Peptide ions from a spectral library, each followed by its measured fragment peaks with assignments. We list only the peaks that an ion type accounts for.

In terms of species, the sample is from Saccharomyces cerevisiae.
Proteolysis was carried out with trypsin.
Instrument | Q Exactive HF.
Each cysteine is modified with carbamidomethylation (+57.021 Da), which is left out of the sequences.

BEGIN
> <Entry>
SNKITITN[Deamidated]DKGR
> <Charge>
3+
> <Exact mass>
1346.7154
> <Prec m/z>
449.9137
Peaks
129.113 (88) = immonium R, 158.092 (98) = y(1)-NH3+, 175.120 (630) = y(1)+, 202.083 (72) = b(2)+, 232.140 (365) = y(2)+, 238.134 (223) = y(4)++
313.150 (183) = b(3)-NH3+, 346.171 (124) = y(6)++, 360.236 (952) = y(3)+, 426.239 (84) = b(4)-NH3+, 443.262 (93) = b(4)+, 475.264 (575) = y(4)+
526.299 (113) = b(5)-H2O+, 544.308 (171) = b(5)+, 590.287 (760) = y(5)+, 691.336 (999) = y(6)+, 804.419 (136) = y(7)+, 905.460 (296) = y(8)+
END
Estimated probability: 99%